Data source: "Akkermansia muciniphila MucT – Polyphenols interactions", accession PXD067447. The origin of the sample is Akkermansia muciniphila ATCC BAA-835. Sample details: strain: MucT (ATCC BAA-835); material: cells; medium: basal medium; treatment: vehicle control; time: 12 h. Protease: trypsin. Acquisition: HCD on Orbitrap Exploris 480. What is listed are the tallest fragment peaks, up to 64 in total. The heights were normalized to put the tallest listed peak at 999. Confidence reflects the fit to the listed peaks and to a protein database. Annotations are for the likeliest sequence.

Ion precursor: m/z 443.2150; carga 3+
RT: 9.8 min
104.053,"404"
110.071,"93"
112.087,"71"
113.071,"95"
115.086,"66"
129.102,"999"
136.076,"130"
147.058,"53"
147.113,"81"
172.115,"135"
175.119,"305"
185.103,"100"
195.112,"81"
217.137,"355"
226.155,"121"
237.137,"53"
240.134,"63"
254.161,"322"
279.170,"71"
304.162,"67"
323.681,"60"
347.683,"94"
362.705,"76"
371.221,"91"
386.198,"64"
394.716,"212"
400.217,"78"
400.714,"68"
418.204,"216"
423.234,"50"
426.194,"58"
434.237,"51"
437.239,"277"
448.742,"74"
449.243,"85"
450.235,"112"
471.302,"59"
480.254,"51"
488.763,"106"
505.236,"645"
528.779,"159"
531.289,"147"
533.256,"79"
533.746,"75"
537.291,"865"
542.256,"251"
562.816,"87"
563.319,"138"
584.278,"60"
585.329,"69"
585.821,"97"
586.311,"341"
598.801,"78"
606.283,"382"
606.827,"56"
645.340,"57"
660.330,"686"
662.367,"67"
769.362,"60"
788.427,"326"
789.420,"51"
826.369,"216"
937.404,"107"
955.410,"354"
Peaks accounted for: 104.053 is imm(M); 112.087 is imm(R-NH3); 136.076 is imm(Y); 175.119 is y1; 217.137 is a2; 304.162 is y2; 418.204 is y3; 505.236 is y4; 533.256 is y9-H2O++; 533.746 is y9-NH3++; 542.256 is y9++; 598.801 is y10++; 606.283 is y5; 826.369 is y7; 937.404 is y8-H2O; 955.410 is y8
ID: MIKEGYTSNER, probability 99%
Modifications: none | Monoisotopic mass: 1326.6238 Da | Mass error: -0.5 ppm | Intensity explained: 34% | Backbone bonds with an ion: 9 of 10 | Source protein: Sulfite reductase (NADPH) (Amuc_1294, B2URN3) | Position in protein: 1-11 | Protein's organism: Akkermansia muciniphila | Precursor neutral mass: 1326.623 Da